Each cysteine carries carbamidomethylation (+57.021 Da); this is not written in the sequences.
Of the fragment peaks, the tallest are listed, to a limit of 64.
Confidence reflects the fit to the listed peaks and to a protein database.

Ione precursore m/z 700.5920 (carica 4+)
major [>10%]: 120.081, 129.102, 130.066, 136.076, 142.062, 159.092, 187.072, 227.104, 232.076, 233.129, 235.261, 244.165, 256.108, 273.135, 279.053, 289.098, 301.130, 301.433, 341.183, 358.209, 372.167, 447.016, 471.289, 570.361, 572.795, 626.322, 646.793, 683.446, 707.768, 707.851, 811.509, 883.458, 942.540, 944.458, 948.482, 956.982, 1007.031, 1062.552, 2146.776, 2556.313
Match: NWACQQVFEGHTHYVMQIVINPK - 99%
Elemental formula: C126H187N35O34S2; Mass error: -1.1 ppm; Backbone bonds with an ion: 11 of 22; Protein: Coatomer subunit beta' (LOC113504086, A0A7E5WNS7); Position in protein: 131-153; Peptide ends: one end was not made by the enzyme; Residues whose order the peaks leave open: N1-W2, C4-V7, E9-V15, P22-K23
Ions assigned: 273.14: a2, 244.17: y2, 301.13: b2, 159.09: immonium W, 883.46: y15++, 358.21: y3, 232.08: int. AC, 570.36: y5, 120.08: immonium F, 942.54: y8, 136.08: immonium Y, 956.98: y16++, 811.51: y7, 683.45: y6, 187.07: int. EG, 289.10: int. CQ, 372.17: b3, 948.48: y16-NH3++, 471.29: y4, 129.10: y1-H2O, 341.18: y3-NH3

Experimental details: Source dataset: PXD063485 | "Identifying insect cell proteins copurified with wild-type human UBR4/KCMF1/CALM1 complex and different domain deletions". The sample was prepared from Trichoplusia ni. Human UBR4/KCMF1/CALM1 E4 ubiquitin ligase complexes (wild type and deletions of the KCMF1 ZZ-DZB domain, the UBR4 BS2 domain or the UBR4 UBL domain) were purified from insect cells. LC-MS identified insect proteins that copurify with the complexes, looking for proteins lost on domain deletion. Digests with three proteases were used to map the native N-termini of the copurified proteins. Each run is a combined search result covering several complex variants. Enzymatic digestion was performed using Asp-N. Acquired on Orbitrap Exploris 480 with HCD.